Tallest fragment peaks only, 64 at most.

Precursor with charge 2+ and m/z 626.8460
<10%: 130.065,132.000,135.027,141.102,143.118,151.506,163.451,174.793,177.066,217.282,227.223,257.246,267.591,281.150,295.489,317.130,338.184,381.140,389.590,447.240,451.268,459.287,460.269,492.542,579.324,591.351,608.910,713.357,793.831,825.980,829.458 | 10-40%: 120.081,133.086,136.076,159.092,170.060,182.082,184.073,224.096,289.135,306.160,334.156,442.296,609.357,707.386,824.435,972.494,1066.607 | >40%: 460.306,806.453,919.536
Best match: WFLVQQLRY
Confidence in the match: 99%
Molecular formula: C62H89N15O13; Calculated monoisotopic mass: 1251.6764 Da; Bonds covered: 8 of 8; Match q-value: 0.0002; Protein: Peroxisome assembly protein 12 (PEX12, O00623); Position in protein: 173-181; Measured neutral mass: 1251.677 Da; Order not fixed by the main ion series: none
Peak assignments:
120.081: F immonium
136.076: Y immonium
159.092: W immonium
182.082: y1
306.160: a2
334.156: b2
338.184: y2
447.240: b3
451.268: y3
460.269: y7++
579.324: y4
707.386: y5
806.453: y6
919.536: y7
1066.607: y8

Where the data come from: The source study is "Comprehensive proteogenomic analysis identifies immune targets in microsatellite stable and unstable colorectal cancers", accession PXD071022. The sample was sourced from Homo sapiens. Experimental condition: material: primary tumor tissue (colon); clinical group: colorectal adenocarcinoma; extract: HLA class I peptides (W6/32 immunoprecipitation). The peptides were analyzed without enzymatic digestion. MS used: Orbitrap Ascend.